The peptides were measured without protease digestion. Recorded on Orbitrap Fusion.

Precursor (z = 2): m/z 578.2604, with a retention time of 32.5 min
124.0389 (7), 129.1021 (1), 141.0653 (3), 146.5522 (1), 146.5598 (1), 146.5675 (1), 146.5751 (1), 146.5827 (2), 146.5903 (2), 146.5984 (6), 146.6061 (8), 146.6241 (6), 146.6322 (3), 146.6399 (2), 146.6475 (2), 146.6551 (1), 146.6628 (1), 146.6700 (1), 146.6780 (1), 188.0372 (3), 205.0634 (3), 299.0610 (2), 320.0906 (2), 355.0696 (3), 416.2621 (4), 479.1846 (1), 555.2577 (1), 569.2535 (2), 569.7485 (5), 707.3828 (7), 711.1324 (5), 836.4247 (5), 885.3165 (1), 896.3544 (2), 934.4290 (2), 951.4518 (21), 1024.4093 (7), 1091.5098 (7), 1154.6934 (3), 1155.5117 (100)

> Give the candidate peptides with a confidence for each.
GM[Oxidation]DEQYRQI (0.99)

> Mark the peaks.
y3 +RQI 416.26 | y5 +QY 707.38 | y6 +E 836.42 | y7 +D 951.45 | b2 +GM[Oxidation] 205.06 | b3 +D 320.09 | b7 896.35 | b8 +Q 1024.41 | y7-NH3 934.43 | b2-CH4SO 141.07 | prec-H2O^2 569.25 | prec-NH3^2 569.75 | prec 1155.51

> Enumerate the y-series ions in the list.
y3, y5, y6 and y7.

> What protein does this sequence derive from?
Nucleus accumbens-associated protein 1 (NACC1, Q96RE7), residues 292 to 300.